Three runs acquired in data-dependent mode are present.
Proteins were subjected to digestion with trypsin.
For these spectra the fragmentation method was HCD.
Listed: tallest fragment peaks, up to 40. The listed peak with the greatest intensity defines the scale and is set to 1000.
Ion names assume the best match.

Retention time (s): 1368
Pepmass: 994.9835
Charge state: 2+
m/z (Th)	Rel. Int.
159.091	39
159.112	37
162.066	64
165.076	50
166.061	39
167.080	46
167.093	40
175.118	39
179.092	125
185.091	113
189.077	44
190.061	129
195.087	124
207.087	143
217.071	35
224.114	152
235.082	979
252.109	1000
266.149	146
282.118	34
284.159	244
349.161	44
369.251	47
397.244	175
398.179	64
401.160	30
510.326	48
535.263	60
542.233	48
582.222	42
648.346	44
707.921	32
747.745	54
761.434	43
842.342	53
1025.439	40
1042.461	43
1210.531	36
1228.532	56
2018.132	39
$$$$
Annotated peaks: 159.091 imm W, 167.080 internal PS-H2O, 167.093 internal GH-CO, 185.091 internal PS, 195.087 internal GH, 224.114 a2, 235.082 b2-NH3, 252.109 b2, 266.149 internal PSV-H2O, 282.118 internal SGH, 284.159 internal PSV, 349.161 b3, 397.244 internal PSVI, 398.179 y4, 510.326 internal PSVII, 535.263 b5, 542.233 y6, 648.346 b6, 761.434 b7, 842.342 y9, 1025.439 y11-NH3, 1042.461 y11, 1210.531 y12-H2O, 1228.532 y12
Proposed peptide: NHPSVIIWSLGNESGHGAN, probability 99%
Modifications: none
Formula: C86H129N27O28
Intensity explained: 79%
Measured neutral mass: 1987.952 Da
Specificity: one end was not made by the enzyme
Residues the ladder does not order: N1-H2, S4-V5, S9-L10, G11-E13, S14-G15, H16-N19